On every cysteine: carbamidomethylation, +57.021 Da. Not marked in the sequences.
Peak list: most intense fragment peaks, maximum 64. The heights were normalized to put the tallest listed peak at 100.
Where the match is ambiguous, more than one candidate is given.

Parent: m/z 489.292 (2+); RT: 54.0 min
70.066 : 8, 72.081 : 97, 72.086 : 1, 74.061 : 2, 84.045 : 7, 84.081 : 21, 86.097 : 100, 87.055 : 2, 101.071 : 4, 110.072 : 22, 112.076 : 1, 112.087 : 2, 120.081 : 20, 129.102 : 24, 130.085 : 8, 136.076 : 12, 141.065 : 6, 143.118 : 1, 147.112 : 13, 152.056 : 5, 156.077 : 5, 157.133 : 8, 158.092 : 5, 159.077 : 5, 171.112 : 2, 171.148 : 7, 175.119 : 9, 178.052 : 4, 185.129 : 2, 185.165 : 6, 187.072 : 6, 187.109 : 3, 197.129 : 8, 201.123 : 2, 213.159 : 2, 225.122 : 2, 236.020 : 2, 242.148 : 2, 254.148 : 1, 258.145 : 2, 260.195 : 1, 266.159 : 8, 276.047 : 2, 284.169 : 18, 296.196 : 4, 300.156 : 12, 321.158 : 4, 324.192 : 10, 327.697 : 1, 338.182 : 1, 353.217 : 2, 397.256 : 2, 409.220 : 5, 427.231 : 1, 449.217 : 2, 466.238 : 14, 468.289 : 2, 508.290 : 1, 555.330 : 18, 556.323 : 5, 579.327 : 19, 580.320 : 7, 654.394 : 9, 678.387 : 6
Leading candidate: [Gln->pyro-Glu]-QLVVSAIHK [secure]
Mods: cyclisation to pyroglutamate on the N-terminus
Formula: C45H76N12O12
Intensity explained: 70%
Cleavages seen: 7 of 8
Protein match: Proteasome subunit beta (Tb09.211.2590, Q38DP7)
Residues: 182-190
Ions assigned: 72.081 = V immonium, 84.045 = a(1), 84.081 = K-NH3 immonium, 86.097 = L/I immonium, 101.071 = Q immonium, 110.072 = H immonium, 129.102 = y(1)-H2O, 130.085 = y(1)-NH3, 141.065 = internal SA-H2O, 147.112 = y(1), 157.133 = internal AI-CO, 159.077 = internal SA, 185.129 = internal AI, 185.165 = internal LV-CO, 187.109 = internal VS, 197.129 = a(2), 213.159 = internal LV, 225.122 = b(2), 258.145 = internal VSA, 266.159 = y(2)-H2O, 284.169 = y(2), 296.196 = a(3), 324.192 = b(3), 327.697 = y(6)^2+, 397.256 = y(3), 409.220 = internal SAIH, 468.289 = y(4), 555.330 = y(5), 654.394 = y(6)

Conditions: Species sampled: Trypanosoma brucei. The study asks which peptidases bloodstream Trypanosoma brucei release, since these generate the oligopeptide quorum-sensing signal that drives stumpy-form differentiation. Proteins released into serum-free medium by slender forms, stumpy forms and stumpy forms 3 h or 6 h into differentiation were analysed in biological triplicate. Candidate peptidases were then tested by inducible overexpression and knockout in mouse infections. Recorded for this sample: material: culture supernatant (released proteins); medium: Creek's Minimal Medium without serum; time: stumpy form; extract: acetone-precipitated protein, in-gel trypsin digest. Protein digestion was performed with trypsin. The experiment used Q Exactive as its mass spectrometer.